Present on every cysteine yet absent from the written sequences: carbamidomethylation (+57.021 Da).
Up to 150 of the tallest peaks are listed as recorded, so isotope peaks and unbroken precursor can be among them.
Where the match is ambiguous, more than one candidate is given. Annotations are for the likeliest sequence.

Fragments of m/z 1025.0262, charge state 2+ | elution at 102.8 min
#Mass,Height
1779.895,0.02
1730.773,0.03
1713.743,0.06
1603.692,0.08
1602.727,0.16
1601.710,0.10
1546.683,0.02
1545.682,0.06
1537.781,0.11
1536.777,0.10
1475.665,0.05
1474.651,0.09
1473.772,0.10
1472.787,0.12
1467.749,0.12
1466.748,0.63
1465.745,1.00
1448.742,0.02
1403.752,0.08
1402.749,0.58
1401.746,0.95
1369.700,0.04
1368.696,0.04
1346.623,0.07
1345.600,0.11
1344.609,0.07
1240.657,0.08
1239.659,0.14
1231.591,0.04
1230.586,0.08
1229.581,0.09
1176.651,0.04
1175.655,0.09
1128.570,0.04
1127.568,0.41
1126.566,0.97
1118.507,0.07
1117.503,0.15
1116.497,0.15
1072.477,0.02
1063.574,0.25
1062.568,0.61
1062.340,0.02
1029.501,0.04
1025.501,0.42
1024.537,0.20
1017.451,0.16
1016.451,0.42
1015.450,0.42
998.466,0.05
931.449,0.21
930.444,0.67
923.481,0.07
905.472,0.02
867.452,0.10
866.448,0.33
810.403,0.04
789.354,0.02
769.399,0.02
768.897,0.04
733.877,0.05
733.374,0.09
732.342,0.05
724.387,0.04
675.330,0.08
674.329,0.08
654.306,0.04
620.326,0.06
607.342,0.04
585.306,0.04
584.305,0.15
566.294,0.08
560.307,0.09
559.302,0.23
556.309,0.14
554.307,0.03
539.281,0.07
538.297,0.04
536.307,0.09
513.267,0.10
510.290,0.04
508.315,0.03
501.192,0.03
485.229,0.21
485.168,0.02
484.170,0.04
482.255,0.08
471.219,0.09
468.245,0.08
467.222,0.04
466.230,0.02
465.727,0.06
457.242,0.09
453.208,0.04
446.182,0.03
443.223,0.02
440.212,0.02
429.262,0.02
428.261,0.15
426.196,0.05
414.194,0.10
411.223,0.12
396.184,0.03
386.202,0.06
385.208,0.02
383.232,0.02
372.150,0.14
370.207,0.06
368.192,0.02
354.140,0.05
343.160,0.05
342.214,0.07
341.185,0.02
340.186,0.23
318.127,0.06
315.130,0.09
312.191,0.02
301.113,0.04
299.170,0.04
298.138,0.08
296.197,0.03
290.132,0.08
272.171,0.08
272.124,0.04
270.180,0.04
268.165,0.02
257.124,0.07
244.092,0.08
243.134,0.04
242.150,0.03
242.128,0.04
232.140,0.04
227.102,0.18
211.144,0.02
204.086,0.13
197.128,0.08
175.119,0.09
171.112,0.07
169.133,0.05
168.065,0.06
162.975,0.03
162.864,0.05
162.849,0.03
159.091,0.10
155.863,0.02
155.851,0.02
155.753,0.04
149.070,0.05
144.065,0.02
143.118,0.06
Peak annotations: y1 (175.119), y7 (675.330), y8 (732.342), y10 (930.444), y11 (1029.501), y12 (1126.566), y13 (1239.659), y13 2+ (620.326), y14 (1368.696), y15 (1465.745), y15 2+ (733.374), y16 (1536.777), y16 2+ (768.897), y19 (1779.895), b2 (171.112), b3 (270.180), b4 (385.208), b6 (513.267), b7 (584.305), b9 (810.403), b10 (923.481), y6-CH4SO (554.307), y9-CH4SO (769.399), y10-CH4SO (866.448), y12-CH4SO (1062.568), y13-CH4SO (1175.655), y15-CH4SO (1401.746), y15-NH3 (1448.742), y16-CH4SO (1472.787), b7-H2O (566.294), b10-H2O (905.472), a2 (143.118), a7 (556.309), int. N(deam)GA (244.092), int. VN(deam)G (272.124), int. APE (298.138), int. N(deam)GAA (315.130), int. PEL (340.186), int. VN(deam)GA (343.160), int. APEL (411.223), int. PELPV (536.307), b7 isotope (585.306), y15 2+ isotope (733.877), y10-CH4SO isotope (867.452), y10 isotope (931.449), y12-CH4SO isotope (1063.574), y12 isotope (1127.568), y12 2nd isotope (1128.570), y13-CH4SO isotope (1176.651), y13 isotope (1240.657), y14 isotope (1369.700), y15-CH4SO isotope (1402.749), y15-CH4SO 2nd isotope (1403.752), y15 isotope (1466.748), y15 2nd isotope (1467.749), y16 isotope (1537.781)
Potential peptides:
1. GIVN(deam)GAAPELPVPTGGPM(ox)AGAR (confidence 98%)
Error: +0.9 ppm | Bonds covered: 13 of 21 | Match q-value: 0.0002 | Protein: V-type proton ATPase subunit B, brain isoform (Atp6v1b2, P62814) | Residues: 8-29 | Organism: Mus musculus | Measured neutral mass: 2048.038 Da | Stretches of unproven order: G1-I2, G5-A6, P13-T14, G16-A21

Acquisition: The sample material stems from Mus musculus. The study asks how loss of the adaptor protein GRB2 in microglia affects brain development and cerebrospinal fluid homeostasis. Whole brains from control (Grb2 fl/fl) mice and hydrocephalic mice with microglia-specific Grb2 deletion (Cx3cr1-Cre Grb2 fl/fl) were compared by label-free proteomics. Recorded for this sample: material: whole brain; genotype: wild type (Grb2 fl/fl control). enzyme=trypsin. Tandem mass spectra were obtained on Q Exactive Plus by means of HCD fragmentation.